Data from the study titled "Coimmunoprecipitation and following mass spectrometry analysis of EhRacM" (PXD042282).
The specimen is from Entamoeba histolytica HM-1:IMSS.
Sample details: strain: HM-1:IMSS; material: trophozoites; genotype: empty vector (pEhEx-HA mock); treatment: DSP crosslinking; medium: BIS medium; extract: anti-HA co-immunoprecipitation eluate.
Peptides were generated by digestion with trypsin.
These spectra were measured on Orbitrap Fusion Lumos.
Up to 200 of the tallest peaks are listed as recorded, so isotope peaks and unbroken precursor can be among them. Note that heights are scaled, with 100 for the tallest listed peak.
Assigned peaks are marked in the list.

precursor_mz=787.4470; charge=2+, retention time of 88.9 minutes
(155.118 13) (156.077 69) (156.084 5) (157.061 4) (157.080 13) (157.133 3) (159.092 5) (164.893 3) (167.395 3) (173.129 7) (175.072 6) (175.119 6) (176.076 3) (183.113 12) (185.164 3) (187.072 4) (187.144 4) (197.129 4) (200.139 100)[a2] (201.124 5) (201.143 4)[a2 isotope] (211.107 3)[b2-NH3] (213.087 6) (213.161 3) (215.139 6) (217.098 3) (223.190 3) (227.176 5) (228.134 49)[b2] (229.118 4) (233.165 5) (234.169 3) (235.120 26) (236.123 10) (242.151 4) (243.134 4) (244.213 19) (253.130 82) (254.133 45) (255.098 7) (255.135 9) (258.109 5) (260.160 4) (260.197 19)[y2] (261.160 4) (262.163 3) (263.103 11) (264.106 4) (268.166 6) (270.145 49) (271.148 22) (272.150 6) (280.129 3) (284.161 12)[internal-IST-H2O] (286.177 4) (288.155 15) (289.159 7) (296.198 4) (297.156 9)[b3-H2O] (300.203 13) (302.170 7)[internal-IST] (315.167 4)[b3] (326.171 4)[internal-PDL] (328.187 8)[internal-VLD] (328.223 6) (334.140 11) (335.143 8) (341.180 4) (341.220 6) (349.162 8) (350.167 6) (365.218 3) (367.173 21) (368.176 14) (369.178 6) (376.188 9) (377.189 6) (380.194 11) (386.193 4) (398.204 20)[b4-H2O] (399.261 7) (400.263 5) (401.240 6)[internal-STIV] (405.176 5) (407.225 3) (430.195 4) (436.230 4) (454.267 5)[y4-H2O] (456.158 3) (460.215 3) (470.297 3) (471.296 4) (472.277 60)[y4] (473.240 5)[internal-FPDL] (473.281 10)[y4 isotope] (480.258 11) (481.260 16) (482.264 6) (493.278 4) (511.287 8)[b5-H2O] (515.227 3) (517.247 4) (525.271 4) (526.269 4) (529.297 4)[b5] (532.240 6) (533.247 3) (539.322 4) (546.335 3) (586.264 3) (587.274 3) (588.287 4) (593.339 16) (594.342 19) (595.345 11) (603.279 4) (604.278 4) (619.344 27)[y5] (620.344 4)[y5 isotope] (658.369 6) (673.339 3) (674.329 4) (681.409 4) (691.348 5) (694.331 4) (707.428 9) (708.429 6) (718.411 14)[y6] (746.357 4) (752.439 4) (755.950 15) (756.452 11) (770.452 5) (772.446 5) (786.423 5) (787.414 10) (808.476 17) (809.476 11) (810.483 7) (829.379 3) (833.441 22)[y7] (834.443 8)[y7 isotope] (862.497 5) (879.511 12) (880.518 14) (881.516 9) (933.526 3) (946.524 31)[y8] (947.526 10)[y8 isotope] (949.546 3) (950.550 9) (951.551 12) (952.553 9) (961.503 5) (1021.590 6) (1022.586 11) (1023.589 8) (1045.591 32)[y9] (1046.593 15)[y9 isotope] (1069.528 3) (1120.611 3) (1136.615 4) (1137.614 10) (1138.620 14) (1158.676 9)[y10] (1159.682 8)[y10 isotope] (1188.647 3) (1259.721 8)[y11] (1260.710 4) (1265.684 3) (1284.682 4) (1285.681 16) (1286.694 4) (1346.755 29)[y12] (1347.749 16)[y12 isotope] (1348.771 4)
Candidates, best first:
1. NISTIVLDVFPDLK, 99%
Elemental formula: C73H120N16O22
Precursor error: +2.0 ppm
Precursor neutral mass: 1572.879 Da